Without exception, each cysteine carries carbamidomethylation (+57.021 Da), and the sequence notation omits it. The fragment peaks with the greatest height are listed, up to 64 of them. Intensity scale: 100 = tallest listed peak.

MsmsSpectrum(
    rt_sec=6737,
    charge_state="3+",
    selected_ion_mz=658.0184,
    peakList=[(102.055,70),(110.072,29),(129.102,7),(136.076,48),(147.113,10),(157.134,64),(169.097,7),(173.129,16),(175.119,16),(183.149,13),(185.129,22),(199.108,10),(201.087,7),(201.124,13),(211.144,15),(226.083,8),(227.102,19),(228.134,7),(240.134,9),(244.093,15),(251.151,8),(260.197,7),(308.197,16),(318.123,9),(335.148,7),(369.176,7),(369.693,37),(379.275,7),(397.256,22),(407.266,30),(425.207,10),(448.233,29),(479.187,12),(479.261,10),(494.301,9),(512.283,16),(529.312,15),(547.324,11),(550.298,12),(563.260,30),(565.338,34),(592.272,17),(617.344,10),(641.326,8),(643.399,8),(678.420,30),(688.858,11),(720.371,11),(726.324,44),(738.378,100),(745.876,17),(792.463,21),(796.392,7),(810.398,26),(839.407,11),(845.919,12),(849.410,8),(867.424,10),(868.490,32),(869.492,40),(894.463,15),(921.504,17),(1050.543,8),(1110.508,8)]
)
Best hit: ALPPLVSALNEEPEDHLK
ID confidence: high
Modifications: none | Molecular formula: C88H142N22O29 | Bond coverage: 10 of 17 | Neutral mass: 1971.033 Da | Residues whose order the peaks leave open: A1-L2, P3-S7, A8-L9, N10-E11
Assignments:
102.055	Imm-E
110.072	Imm-H
129.102	y1-H2O
147.113	y1
157.134	a2
185.129	b2
260.197	y2
308.197	int LPP
369.693	y6^2
397.256	y3
407.266	int PPLV
425.207	y7-H2O^2
479.187	int PEDH
494.301	int PPLVS
512.283	y4
565.338	int PPLVSA
592.272	int PEDHL
641.326	y5
678.420	b7
720.371	y6-H2O
738.378	y6
849.410	y7-H2O
867.424	y7
894.463	y16^2
1110.508	y9

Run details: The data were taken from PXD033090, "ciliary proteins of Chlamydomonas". Sample species: Chlamydomonas reinhardtii. The digesting enzyme was trypsin. Fragmentation was carried out by HCD, with Q Exactive HF as the instrument.